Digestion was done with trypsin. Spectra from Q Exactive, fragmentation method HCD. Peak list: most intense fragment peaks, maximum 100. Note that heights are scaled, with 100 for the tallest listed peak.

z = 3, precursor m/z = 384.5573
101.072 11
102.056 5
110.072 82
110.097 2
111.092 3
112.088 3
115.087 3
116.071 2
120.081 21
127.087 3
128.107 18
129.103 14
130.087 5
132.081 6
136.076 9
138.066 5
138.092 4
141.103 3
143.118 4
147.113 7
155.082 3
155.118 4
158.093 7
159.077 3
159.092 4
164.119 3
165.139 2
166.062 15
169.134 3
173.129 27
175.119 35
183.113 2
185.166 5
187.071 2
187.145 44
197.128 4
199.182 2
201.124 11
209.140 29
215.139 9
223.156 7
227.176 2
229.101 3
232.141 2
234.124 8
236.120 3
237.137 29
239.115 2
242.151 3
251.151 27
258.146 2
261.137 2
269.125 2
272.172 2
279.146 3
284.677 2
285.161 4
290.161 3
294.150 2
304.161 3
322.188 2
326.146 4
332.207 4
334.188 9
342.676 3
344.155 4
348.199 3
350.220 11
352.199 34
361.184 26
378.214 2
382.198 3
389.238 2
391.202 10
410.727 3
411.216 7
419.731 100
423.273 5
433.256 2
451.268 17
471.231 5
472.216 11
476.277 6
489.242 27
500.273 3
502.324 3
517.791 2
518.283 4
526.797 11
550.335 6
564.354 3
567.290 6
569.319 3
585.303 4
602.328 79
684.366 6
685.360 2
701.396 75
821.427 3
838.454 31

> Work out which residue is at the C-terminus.
Arginine, R.

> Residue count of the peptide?
Residue count: 10.

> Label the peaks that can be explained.
175.12 [y1 +R], 304.16 [y2 +E], 361.18 [y3 +G], 489.24 [y4 +Q], 602.33 [y5 +L], 701.40 [y6 +V], 838.45 [y7 +H], 419.73 [y7²⁺], 476.28 [y8²⁺ +I], 526.80 [y9²⁺ +T], 201.12 [b2 +VT], 451.27 [b4 +IH], 550.34 [b5 +V], 158.09 [y1-NH3], 344.16 [y3-NH3], 471.23 [y4-H2O], 472.22 [y4-NH3], 236.12 [y4-H2O²⁺], 585.30 [y5-NH3], 684.37 [y6-NH3], 821.43 [y7-NH3], 410.73 [y7-H2O²⁺], 411.22 [y7-NH3²⁺], 517.79 [y9-H2O²⁺], 518.28 [y9-NH3²⁺], 183.11 [b2-H2O], 433.26 [b4-H2O], 173.13 [a2], 423.27 [a4], 159.08 [int(GE-CO)], 187.07 [int(GE)], 187.15 [int(TI-CO)], 197.13 [int(TI-H2O)], 209.14 [int(HV-CO)], 215.14 [int(TI)], 223.16 [int(IH-CO)], 237.14 [int(HV)], 242.15 [int(LQ)], 251.15 [int(IH)], 334.19 [int(TIH-H2O)], 350.22 [int(IHV)], 352.20 [int(TIH)], 101.07 [immonium Q], 102.06 [immonium E], 110.07 [immonium H], 112.09 [immonium R-NH3]

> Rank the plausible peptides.
1) VTIHVLQGER (confident, 99%)

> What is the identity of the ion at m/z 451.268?
For m/z 451.268, the assignment is b4: the first 4 residues (VTIH), charge 1+.

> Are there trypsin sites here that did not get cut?
The peptide contains none.

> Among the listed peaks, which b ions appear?
b2, b4 and b5.

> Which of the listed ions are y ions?
y1, y2, y3, y4, y5, y6, y7, y8 and y9.